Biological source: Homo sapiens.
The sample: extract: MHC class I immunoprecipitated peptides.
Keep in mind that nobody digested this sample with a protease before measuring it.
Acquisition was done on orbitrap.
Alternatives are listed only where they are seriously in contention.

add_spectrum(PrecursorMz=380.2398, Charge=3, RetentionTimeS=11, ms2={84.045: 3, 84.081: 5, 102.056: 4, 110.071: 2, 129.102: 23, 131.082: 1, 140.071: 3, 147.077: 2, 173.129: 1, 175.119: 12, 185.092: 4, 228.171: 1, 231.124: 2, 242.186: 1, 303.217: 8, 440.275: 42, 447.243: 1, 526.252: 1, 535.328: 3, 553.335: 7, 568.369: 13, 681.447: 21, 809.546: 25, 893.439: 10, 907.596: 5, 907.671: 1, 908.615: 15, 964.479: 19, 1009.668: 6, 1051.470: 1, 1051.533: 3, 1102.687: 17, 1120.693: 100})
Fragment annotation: y1+ (175.119) | y2+ (303.217) | y3+ (440.275) | y4+ (568.369) | y5+ (681.447) | y6+ (809.546) | y7+ (908.615) | y8+ (1009.668) | b5-H2O+ (553.335) | a1+ (102.056) | int(VK) (228.171) | int(KL) (242.186) | Imm-E-H2O (84.045) | Imm-K-NH3 (84.081) | Imm-H (110.071)
Shortlist: {"ETVKLKHKR": "99%"}
Mods: none; Matched intensity: 45%; Source protein: Biorientation of chromosomes in cell division protein 1-like 1 (BOD1L1, Q8NFC6); Residues: 1453-1461; Species: Homo sapiens; Measured neutral mass: 1137.698 Da; Stretches of unproven order: none